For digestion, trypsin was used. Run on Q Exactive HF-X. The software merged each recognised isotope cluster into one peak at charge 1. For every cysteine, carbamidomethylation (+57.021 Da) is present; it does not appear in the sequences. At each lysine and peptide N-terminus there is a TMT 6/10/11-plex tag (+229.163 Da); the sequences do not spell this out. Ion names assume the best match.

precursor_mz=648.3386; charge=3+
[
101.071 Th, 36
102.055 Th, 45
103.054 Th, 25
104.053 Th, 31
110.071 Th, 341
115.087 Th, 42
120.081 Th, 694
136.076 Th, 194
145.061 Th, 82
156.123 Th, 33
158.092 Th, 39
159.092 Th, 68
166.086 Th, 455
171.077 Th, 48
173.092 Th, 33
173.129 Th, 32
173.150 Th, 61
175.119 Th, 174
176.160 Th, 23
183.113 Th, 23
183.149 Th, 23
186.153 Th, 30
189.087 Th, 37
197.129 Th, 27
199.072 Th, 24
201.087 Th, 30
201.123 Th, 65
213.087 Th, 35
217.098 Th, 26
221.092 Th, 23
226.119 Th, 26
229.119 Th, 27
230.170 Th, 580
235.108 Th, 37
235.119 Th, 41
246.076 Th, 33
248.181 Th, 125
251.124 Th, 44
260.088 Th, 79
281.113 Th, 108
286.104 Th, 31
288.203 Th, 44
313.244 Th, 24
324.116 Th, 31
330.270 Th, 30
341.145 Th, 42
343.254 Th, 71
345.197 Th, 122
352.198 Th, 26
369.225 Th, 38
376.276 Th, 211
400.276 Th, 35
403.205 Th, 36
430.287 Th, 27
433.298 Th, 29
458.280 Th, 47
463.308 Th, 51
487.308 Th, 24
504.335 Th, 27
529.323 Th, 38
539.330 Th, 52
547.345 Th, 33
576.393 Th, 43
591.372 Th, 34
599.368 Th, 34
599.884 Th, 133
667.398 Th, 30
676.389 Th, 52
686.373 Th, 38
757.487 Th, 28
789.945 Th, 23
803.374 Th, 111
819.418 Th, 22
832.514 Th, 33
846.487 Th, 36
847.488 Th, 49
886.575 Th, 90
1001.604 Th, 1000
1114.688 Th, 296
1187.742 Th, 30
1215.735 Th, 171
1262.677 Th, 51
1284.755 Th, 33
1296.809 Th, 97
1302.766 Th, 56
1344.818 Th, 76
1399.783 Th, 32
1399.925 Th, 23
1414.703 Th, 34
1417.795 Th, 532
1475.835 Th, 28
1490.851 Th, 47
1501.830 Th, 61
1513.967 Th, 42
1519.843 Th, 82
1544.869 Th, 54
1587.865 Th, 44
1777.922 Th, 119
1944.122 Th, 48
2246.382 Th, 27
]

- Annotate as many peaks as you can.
  120.081 = F immonium, 145.061 = int(SG), 166.086 = y1, 171.077 = int(TS-H2O), 189.087 = int(TS), 201.123 = int(DI-CO), 229.119 = int(DI), 230.170 = whole tag, 260.088 = int(SGD), 281.113 = y2, 345.197 = b1, 430.287 = a2, 458.280 = b2, 529.323 = b3, 599.368 = b7-H2O^2+, 886.575 = b4, 1001.604 = b5, 1114.688 = b6, 1187.742 = a7, 1215.735 = b7, 1284.755 = b8-H2O, 1302.766 = b8, 1399.783 = b9-H2O, 1414.703 = y11, 1417.795 = b9, 1587.865 = b11-H2O, 1777.922 = b13

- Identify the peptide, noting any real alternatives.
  {"DLAKDITSDTSGDF": "99%"}

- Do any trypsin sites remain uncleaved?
  missed=1; after K4.

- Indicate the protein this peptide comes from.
  Annexin A1 (ANXA1, P04083), residues 163 to 176.